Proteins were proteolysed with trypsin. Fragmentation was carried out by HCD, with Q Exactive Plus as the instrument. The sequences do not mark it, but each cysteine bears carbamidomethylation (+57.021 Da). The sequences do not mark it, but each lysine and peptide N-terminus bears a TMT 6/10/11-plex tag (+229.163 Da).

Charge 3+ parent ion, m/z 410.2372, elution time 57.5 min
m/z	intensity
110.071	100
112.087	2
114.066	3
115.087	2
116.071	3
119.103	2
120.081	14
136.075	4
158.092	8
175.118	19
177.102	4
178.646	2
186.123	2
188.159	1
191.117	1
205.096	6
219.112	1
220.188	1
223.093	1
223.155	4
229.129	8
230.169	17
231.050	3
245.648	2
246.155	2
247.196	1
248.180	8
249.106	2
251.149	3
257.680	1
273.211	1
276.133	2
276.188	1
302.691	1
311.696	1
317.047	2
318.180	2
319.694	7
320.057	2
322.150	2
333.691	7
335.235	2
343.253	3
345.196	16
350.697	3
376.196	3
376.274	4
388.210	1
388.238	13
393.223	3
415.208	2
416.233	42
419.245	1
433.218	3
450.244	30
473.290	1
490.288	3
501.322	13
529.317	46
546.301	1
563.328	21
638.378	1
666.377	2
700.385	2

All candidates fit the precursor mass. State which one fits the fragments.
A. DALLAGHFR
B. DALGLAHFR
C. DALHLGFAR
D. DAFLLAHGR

C = DALHLGFAR. Compare the matched b and y ions: 6 for A, 6 for B, 12 for C and 3 for D.

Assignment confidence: 99%
Marked peaks:
- H immonium, 110.071
- R-NH3 immonium, 112.087
- F immonium, 120.081
- y1-NH3, 158.092
- y1, 175.118
- internal GF-CO, 177.102
- internal FA-CO, 191.117
- internal GF, 205.096
- internal FA, 219.112
- internal LH-CO, 223.155
- y2-NH3, 229.129
- tag ion, 230.169
- y2, 246.155
- internal LH, 251.149
- internal GFA, 276.133
- internal LGF, 318.180
- b4++, 333.691
- b1, 345.196
- y6++, 350.697
- y3-NH3, 376.196
- a2, 388.238
- y3, 393.223
- b2, 416.233
- y4-NH3, 433.218
- y4, 450.244
- a3, 501.322
- b3, 529.317
- y5-NH3, 546.301
- y5, 563.328
- a4, 638.378
- b4, 666.377
- y6, 700.385